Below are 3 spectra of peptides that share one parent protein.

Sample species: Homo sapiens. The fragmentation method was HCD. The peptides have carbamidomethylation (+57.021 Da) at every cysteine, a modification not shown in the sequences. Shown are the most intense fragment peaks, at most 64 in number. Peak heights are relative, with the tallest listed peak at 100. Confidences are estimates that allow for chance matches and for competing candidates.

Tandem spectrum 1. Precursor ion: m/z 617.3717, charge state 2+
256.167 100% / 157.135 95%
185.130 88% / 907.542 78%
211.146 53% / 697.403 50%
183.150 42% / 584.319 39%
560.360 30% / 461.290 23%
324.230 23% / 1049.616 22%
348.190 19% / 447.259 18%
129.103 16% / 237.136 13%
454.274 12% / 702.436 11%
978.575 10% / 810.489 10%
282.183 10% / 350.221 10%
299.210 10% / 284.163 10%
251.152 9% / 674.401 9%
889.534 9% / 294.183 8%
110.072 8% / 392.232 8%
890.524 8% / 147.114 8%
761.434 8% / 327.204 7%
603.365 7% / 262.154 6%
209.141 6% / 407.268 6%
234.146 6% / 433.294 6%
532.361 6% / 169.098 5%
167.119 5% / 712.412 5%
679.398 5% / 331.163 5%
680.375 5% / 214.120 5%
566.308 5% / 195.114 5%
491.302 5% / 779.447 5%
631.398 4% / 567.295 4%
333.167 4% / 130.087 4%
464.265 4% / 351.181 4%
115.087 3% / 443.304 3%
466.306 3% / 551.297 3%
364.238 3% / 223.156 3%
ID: AIAAPILHVNSK
Certainty: 99%
Annotated peaks: [(256.167, "b3"), (157.135, "a2"), (185.130, "b2"), (907.542, "y8"), (211.146, "internal PI"), (697.403, "y6"), (183.150, "internal PI-28"), (584.319, "y5"), (560.360, "internal PILHV"), (461.290, "internal PILH"), (324.230, "internal PIL"), (1049.616, "y10"), (348.190, "y3"), (447.259, "y4"), (129.103, "y1-18"), (237.136, "internal HV"), (454.274, "y8(2+)"), (978.575, "y9"), (810.489, "y7"), (282.183, "internal API"), (350.221, "internal LHV"), (299.210, "a4"), (251.152, "internal LH"), (674.401, "internal PILHVN"), (889.534, "y8-18"), (110.072, "imm. H"), (147.114, "y1"), (327.204, "b4"), (209.141, "internal HV-28"), (234.146, "y2"), (169.098, "internal AP"), (167.119, "b2-18"), (679.398, "y6-18"), (331.163, "y3-17"), (680.375, "y6-17"), (214.120, "internal VN"), (566.308, "y5-18"), (567.295, "y5-17"), (130.087, "y1-17"), (464.265, "internal LHVN"), (351.181, "internal HVN"), (364.238, "internal ILH"), (223.156, "internal LH-28")]

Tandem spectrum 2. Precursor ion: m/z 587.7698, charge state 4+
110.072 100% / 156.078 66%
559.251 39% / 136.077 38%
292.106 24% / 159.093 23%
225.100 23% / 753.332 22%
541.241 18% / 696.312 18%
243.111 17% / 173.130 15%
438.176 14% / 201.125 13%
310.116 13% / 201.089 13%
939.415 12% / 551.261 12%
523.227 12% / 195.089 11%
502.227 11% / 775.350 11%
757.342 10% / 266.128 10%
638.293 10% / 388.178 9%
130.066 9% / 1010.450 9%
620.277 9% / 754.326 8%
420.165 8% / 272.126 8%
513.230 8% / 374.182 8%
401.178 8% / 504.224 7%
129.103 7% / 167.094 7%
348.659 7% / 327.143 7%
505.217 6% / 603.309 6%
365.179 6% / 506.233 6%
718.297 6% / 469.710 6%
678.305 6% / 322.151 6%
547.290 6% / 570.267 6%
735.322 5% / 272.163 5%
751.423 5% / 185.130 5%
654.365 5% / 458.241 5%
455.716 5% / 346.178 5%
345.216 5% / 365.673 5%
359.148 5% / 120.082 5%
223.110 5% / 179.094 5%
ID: GDHQLSHYSLAEAWGHGTGTSH
Certainty: 99%
Annotated peaks: [(110.072, "imm. H"), (156.078, "y1"), (559.251, "y6"), (136.077, "imm. Y"), (292.106, "b3-18"), (159.093, "imm. W"), (225.100, "y2-18"), (753.332, "y8"), (541.241, "y6-18"), (696.312, "y7"), (243.111, "y2"), (173.130, "internal LS-28"), (438.176, "b4"), (201.125, "internal LS"), (310.116, "b3"), (201.089, "internal AE"), (939.415, "y9"), (551.261, "b5"), (195.089, "internal GH"), (502.227, "y5"), (775.350, "b7"), (757.342, "b7-18"), (266.128, "internal HQ"), (638.293, "b6"), (388.178, "b7(2+)"), (1010.450, "y10"), (620.277, "b6-18"), (420.165, "b4-18"), (272.126, "internal AEA"), (513.230, "b9(2+)"), (401.178, "y4"), (504.224, "b9-18(2+)"), (167.094, "internal GH-28"), (348.659, "y7(2+)"), (469.710, "b8(2+)"), (678.305, "y7-18"), (735.322, "y8-18"), (272.163, "internal SLA"), (185.130, "internal LA")]

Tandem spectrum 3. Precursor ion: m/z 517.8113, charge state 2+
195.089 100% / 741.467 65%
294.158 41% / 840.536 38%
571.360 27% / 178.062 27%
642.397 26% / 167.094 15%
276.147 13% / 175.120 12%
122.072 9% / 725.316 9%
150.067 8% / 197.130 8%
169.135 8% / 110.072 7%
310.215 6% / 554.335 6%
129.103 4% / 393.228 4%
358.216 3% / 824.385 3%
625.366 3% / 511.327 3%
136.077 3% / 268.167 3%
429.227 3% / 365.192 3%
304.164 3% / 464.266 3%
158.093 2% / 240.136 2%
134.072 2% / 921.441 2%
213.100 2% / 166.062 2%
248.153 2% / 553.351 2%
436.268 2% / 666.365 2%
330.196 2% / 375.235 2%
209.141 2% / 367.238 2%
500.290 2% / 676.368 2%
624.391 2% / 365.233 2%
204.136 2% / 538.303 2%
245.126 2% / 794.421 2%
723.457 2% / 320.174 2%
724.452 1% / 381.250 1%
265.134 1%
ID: GHVVAPVLSR
Certainty: 99%
Annotated peaks: [(195.089, "b2"), (741.467, "y7"), (294.158, "b3"), (840.536, "y8"), (571.360, "y5"), (642.397, "y6"), (167.094, "a2"), (276.147, "b3-18"), (175.120, "y1"), (197.130, "internal PV"), (169.135, "internal PV-28"), (110.072, "imm. H"), (310.215, "internal PVL"), (554.335, "y5-17"), (393.228, "b4"), (625.366, "y6-17"), (268.167, "internal VAP"), (464.266, "b5"), (158.093, "y1-17"), (553.351, "y5-18"), (436.268, "a5"), (375.235, "y3"), (367.238, "internal VVAP"), (624.391, "y6-18"), (365.233, "a4"), (245.126, "y2-17"), (723.457, "y7-18"), (381.250, "internal APVL")]

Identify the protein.
Glutathione hydrolase 5 proenzyme (GGT5, P36269).

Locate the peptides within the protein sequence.
GHVVAPVLSR (173-182), GDHQLSHYSLAEAWGHGTGTSH (369-390), AIAAPILHVNSK (516-527).

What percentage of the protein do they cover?
Coverage: 44 of 586 residues, 8%.